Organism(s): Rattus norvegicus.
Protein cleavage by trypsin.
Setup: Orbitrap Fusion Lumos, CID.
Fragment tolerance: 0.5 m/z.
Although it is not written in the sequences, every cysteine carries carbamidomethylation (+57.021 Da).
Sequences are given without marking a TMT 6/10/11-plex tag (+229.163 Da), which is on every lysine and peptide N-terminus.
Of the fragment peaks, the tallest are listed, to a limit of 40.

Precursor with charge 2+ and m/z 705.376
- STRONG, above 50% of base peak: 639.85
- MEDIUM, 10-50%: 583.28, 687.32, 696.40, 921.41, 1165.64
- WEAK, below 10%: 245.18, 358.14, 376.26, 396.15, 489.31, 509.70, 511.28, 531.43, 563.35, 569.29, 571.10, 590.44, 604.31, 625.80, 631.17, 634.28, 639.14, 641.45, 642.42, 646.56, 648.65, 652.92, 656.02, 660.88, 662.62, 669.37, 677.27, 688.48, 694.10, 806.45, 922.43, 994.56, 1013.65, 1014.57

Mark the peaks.
245.18: y2; 489.31: y4; 604.31: y5; 563.35: b3; 806.45: b5; 921.41: b6; 1165.64: b8; 696.40: precursor-H2O 2+; 922.43: b6 13C

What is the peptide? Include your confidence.
1. SVFDQDPFLL (99%)